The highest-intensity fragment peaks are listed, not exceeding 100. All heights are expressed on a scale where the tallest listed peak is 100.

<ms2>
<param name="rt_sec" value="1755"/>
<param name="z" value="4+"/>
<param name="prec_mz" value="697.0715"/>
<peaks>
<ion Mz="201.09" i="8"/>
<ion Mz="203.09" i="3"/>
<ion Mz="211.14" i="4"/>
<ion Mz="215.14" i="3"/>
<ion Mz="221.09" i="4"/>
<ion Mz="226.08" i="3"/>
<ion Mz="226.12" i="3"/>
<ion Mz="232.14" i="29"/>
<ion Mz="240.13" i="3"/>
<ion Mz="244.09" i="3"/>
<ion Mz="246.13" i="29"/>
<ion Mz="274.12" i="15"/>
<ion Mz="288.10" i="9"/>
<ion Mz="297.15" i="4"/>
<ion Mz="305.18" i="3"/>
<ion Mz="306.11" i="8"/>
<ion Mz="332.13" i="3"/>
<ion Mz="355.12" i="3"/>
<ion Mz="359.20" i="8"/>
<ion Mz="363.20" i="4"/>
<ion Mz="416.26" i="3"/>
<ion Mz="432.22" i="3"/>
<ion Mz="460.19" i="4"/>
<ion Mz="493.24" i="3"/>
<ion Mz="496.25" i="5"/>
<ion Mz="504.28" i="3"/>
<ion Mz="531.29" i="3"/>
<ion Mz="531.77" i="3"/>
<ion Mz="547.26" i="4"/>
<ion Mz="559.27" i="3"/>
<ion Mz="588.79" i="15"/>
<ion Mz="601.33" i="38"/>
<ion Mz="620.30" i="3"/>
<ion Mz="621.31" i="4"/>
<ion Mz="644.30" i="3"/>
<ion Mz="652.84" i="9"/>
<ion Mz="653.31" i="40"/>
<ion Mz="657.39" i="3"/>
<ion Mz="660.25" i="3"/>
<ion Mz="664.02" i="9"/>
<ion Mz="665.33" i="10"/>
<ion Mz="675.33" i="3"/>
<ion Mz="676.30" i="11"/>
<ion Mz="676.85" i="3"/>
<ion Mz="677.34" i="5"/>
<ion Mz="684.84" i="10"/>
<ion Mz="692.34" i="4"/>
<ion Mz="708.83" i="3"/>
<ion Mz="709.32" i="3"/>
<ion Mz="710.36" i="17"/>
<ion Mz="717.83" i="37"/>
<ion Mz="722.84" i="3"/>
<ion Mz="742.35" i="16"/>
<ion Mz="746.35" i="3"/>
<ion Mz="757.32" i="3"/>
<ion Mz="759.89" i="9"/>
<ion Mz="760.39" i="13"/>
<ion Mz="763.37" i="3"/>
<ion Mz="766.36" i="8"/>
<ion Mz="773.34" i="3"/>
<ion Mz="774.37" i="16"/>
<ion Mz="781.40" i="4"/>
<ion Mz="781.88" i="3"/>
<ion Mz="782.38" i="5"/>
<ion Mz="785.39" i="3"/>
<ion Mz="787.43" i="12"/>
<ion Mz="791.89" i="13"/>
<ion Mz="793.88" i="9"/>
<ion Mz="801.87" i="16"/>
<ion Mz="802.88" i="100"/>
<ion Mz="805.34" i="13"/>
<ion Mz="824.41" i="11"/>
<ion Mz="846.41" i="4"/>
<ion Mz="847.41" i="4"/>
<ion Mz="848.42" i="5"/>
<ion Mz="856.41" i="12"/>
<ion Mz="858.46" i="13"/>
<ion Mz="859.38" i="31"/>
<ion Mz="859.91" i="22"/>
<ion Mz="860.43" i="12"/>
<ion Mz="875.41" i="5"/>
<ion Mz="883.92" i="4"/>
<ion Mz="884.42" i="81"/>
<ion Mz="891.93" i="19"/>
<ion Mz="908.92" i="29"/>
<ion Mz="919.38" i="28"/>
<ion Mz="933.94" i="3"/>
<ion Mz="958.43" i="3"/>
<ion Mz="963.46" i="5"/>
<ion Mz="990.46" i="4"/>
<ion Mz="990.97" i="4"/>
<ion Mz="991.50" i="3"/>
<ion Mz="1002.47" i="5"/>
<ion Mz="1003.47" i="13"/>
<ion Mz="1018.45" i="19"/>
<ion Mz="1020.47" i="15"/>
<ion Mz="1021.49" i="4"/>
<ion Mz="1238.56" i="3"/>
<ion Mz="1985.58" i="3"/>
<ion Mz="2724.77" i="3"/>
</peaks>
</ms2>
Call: KMATDEENVYGLEENAQSRQESTR
Assignment confidence: firm, 99%
Mods: none
Elemental formula: C112H181N35O46S
Theoretical neutral mass: 2784.2621 Da
Error: -1.9 ppm
Cleavages seen: 15 of 23
Organism: Homo sapiens
Precursor neutral mass: 2784.257 Da
Fragment matches: 363.20: y3; 620.30: y5; 991.50: y8; 496.25: y8++; 531.77: y9++; 588.79: y10++; 653.31: y11++; 717.83: y12++; 774.37: y13++; 802.88: y14++; 884.42: y15++; 933.94: y16++; 990.97: y17++; 432.22: b4; 547.26: b5; 676.30: b6; 805.34: b7; 919.38: b8; 460.19: b8++; 1018.45: b9; 846.41: y7-NH3; 644.30: y11-H2O++; 708.83: y12-H2O++; 709.32: y12-NH3++; 793.88: y14-H2O++; 875.41: y15-H2O++; 990.46: a9; 203.09: int. MA; 221.09: int. YG; 226.08: int. EN-H2O; 244.09: int. EN; 847.41: y7-NH3 isotope

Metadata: The sample analysed here came from Homo sapiens. Recorded for this sample: clinical group: rheumatoid arthritis; material: CD4+ T cells; treatment: tocilizumab; time: 4 months; method: LC-MS/MS Q Exactive. The proteins were cleaved with trypsin. The technique used to fragment the peptides was HCD.